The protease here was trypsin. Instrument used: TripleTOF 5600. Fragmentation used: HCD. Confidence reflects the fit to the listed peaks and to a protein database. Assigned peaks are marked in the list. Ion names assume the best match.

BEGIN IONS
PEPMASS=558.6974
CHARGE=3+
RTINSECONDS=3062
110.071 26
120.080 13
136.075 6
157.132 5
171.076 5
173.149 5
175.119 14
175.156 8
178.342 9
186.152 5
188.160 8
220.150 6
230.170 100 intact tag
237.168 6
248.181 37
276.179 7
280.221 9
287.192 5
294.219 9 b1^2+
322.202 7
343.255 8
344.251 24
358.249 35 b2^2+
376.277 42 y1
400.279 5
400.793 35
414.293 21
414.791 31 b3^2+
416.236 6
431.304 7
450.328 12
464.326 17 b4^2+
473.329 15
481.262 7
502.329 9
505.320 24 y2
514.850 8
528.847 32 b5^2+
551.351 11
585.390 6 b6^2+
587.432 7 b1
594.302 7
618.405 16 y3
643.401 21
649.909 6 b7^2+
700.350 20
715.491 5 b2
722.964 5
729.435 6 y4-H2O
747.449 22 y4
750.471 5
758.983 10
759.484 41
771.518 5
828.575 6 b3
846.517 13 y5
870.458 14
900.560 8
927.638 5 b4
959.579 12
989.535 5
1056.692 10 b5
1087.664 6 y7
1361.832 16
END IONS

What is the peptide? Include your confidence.
(tmt)-K(tmt)QLVEIEK(tmt) - 99%

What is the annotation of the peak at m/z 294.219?
Ion b1^2+ is the peak at m/z 294.219: the first residue (K), charge 2+.

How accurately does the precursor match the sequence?
By calculation the m/z is 558.6971, which means an error of +0.5 ppm.

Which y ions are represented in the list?
y1, y2, y3, y4, y5 and y7.